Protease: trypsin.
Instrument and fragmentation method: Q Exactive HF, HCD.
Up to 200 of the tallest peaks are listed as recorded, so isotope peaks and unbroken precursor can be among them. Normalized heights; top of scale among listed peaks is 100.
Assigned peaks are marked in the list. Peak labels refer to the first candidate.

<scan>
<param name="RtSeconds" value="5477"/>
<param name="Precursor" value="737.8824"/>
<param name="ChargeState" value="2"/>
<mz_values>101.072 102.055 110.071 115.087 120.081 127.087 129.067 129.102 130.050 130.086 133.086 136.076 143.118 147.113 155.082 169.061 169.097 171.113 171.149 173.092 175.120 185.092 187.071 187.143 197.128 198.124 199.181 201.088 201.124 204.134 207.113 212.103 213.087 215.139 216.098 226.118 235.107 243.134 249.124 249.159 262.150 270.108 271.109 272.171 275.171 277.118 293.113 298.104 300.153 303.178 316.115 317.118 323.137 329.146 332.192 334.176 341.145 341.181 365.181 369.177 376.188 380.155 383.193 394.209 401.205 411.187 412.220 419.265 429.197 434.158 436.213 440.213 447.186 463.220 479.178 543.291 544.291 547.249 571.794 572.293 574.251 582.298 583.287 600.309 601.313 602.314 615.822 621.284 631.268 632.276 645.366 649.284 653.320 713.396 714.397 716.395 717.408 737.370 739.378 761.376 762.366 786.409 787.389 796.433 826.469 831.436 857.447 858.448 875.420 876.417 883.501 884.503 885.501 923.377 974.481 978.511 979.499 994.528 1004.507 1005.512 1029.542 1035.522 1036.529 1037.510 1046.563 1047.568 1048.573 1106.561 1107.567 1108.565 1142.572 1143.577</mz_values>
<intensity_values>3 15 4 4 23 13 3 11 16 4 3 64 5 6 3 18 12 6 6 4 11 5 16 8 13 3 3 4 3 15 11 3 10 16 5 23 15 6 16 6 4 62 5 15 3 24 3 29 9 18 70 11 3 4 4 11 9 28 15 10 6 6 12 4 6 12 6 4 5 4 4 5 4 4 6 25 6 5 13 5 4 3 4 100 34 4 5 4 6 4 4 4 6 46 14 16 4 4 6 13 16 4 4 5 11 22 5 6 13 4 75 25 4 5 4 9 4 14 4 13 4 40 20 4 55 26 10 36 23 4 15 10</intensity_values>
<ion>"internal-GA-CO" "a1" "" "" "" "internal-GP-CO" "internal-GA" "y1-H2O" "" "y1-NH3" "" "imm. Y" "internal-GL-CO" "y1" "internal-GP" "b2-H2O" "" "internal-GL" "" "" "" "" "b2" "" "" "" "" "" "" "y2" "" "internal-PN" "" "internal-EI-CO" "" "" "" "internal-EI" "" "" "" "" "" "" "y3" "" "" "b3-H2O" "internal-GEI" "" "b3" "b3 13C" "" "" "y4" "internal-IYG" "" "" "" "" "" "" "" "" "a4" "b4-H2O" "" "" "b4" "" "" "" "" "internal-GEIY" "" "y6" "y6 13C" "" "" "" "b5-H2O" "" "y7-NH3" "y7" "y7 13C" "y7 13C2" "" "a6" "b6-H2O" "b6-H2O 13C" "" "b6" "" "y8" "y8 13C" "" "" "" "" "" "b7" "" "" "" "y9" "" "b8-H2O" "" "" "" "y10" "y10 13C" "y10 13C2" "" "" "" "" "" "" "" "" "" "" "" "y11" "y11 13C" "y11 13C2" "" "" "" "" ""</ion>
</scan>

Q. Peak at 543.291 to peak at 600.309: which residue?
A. The separation is 57.018, consistent with glycine (G) at residue mass 57.021.

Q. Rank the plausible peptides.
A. EGEIYGLIGPNGAGK
P(correct): 0.99
Not ruled out: none

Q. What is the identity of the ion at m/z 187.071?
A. m/z 187.071 is due to b2, that is, the first 2 residues (EG), charge 1+.

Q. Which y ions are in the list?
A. y1, y2, y3, y4, y6, y7, y8, y9, y10 and y11.

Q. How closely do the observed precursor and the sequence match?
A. The expected m/z is 737.8805, making the error +2.6 ppm.

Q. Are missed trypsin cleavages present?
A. None.